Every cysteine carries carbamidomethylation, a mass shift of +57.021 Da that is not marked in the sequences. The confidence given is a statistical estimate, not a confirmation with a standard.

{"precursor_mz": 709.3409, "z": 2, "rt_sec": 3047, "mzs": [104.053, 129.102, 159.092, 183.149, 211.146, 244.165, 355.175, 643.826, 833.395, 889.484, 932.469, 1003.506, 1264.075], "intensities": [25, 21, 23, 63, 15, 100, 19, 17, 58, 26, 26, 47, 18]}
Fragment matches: 833.395 is y7; 1003.506 is y9; 932.469 is y8; 104.053 is immonium M; 159.092 is immonium W; 355.175 is internal-PWA; 643.826 is y11^2
Candidate peptides: {"MPWAVEAIETDR": "probable, 90%"}
Modifications: none; Theoretical neutral mass: 1416.6708 Da; Matched intensity: 47%; Bond coverage: 4 of 11; Protein match: Aldose 1-epimerase (CCNA_03432, A0A0H3CCA0); Residues: 89-100; Species: Caulobacter vibrioides; Order not fixed by the main ion series: P2-W3, E6-R12

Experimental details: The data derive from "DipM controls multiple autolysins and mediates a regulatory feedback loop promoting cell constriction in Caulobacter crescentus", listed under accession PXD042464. Biological source: Caulobacter vibrioides. Formaldehyde-crosslinked cells grown in M2G with xylose were lysed (French press, Triton X-100), anti-FLAG magnetic bead pull-down, on-bead trypsin digestion, C18 cleanup, LC-MS/MS on Q Exactive Plus. Sample details: strain: NA1000 derivative; material: cells; extract: anti-FLAG co-immunoprecipitation after formaldehyde crosslinking. Enzymatic digestion was performed using trypsin. Fragment spectra were generated by HCD and measured on Q Exactive Plus.